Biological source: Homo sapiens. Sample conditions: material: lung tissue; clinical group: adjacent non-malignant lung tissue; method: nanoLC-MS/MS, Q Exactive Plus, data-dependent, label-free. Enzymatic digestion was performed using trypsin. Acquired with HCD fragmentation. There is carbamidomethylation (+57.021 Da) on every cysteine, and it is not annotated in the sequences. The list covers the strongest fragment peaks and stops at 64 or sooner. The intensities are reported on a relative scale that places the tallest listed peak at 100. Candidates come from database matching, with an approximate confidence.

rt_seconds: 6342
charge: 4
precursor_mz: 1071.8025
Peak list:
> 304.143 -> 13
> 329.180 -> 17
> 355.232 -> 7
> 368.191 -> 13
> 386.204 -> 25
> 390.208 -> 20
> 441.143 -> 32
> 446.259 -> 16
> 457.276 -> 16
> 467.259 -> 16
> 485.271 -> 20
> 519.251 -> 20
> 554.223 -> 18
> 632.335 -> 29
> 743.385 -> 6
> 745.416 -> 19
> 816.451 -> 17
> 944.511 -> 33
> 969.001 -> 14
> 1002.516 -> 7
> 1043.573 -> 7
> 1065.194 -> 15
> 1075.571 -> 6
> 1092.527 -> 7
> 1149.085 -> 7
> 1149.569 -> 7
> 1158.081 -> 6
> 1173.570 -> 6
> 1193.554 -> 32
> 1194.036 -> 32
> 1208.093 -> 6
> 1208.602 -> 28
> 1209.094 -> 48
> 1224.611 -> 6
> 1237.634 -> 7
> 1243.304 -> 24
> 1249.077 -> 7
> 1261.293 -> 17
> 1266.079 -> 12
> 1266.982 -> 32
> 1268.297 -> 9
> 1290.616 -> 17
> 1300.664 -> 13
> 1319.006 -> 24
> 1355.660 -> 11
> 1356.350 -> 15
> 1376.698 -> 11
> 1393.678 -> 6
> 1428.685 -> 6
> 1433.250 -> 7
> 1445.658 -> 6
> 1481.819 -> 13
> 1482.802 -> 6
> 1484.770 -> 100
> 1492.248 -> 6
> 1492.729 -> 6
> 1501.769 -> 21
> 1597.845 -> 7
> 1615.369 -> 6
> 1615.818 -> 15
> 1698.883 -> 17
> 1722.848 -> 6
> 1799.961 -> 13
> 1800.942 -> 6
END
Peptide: SLQGVAGVQDVEVHLEDQ(+0.98)MVLVHTTLPSQEVQALLEGTGR - low; SLQGVAGVQDVEVHLEDQMVLVHTTLPSQEVQALLEGTGR with an M+1 precursor - low
The 1 Da shift has two readings: isotope or deamidation.
Protein: Copper chaperone for superoxide dismutase (CCS, O14618)
Position in protein: 32-71
Protein's organism: Homo sapiens
Measured neutral mass: 4283.181 Da
Fragment assignments (top candidate):
1484.770  y14
944.511  y9
632.335  y6
386.204  b4
1501.769  y27^2
390.208  y4
519.251  y5
485.271  b5
745.416  y7
329.180  b3
1698.883  y16
816.451  y8
467.259  b5-18
457.276  a5
1615.818  y29^2
969.001  y18^2
1799.961  y17
1300.664  y12
368.191  b4-18
1376.698  y25^2
1043.573  y10
1597.845  y15
1433.250  y26^2
1492.729  b28^2
1722.848  y31^2
1224.611  y33^3